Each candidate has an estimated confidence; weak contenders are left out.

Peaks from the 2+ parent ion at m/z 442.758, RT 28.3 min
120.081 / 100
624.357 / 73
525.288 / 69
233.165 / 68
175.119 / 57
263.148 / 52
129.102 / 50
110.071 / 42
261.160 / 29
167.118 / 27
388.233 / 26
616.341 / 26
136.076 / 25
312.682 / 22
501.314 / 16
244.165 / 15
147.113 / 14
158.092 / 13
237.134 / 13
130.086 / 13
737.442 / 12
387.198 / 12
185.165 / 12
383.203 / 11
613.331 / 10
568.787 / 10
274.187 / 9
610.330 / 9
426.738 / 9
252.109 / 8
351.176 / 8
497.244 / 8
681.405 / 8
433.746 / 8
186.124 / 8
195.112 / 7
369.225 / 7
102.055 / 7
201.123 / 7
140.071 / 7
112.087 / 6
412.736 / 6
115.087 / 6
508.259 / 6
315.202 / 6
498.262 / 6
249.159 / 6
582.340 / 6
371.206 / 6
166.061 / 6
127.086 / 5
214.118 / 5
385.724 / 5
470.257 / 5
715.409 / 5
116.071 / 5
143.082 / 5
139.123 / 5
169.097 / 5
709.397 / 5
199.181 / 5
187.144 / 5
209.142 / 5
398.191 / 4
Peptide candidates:
#1 FLVHNVR (confidence 0.99)
Calculated monoisotopic mass: 883.5028 Da
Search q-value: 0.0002
Order not fixed by the main ion series: none
Assignments:
- imm. H, 110.071
- imm. R-NH3, 112.087
- imm. F, 120.081
- y1-NH3, 158.092
- y1, 175.119
- int. NV-CO, 186.124
- int. NV, 214.118
- a2, 233.165
- int. VH, 237.134
- int. HN, 252.109
- b2, 261.160
- y4++, 263.148
- y2, 274.187
- y5++, 312.682
- int. VHN, 351.176
- y6++, 369.225
- y3-NH3, 371.206
- y3, 388.233
- y4-NH3, 508.259
- y4, 525.288
- y5, 624.357
- y6, 737.442

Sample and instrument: The material is from Drosophila melanogaster. Proteins were proteolysed with trypsin. Spectra from Q Exactive, fragmentation method HCD.